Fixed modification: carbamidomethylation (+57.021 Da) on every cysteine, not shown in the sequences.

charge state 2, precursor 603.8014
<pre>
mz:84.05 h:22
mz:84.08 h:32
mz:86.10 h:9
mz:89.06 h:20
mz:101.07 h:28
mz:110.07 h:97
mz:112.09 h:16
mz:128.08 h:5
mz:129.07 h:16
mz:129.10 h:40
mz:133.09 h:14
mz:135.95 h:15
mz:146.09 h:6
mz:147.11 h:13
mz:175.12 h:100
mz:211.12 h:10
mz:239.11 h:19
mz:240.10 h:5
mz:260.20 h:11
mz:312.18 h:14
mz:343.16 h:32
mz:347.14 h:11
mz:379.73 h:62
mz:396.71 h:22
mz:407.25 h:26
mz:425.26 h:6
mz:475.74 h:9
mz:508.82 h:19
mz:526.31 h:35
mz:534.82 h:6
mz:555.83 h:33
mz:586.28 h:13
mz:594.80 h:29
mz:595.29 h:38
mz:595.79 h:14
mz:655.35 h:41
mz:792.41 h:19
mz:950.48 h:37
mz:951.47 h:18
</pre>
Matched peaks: y1 (175.12) | y2 (312.18) | y3 (425.26) | y4 (526.31) | y5 (655.35) | y6 (792.41) | y6^2 (396.71) | y8 (950.48) | y8^2 (475.74) | y3-H2O (407.25) | b2-H2O (239.11) | b2-NH3 (240.10) | a1 (101.07) | precursor-H2O^2 (594.80) | precursor-NH3^2 (595.29) | Imm-E-H2O (84.05) | Imm-L/I (86.10) | Imm-H (110.07) | Imm-R-NH3 (112.09)
Likeliest peptide: QQGTHETLHR (0.99)
Molecular formula: C49H79N19O17
Theoretical neutral mass: 1205.5901 Da
Precursor error: -1.6 ppm
Share of listed intensity explained: 59%
Backbone bonds with an ion: 7 of 9
Neutral mass: 1205.588 Da
Order not fixed by the main ion series: G3-T4

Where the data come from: The sample was obtained from Arabidopsis thaliana. The sample: strain: Col-0; material: roots; treatment: naphthyl acetic acid; dose: 5 µM; time: 3 days after treatment (17 days growth); medium: 0.3x Murashige and Skoog, 1% sucrose, liquid; extract: anti-GFP co-immunoprecipitation of crosslinked microsomes. The enzyme used for digestion was trypsin. Instrument = Q Exactive.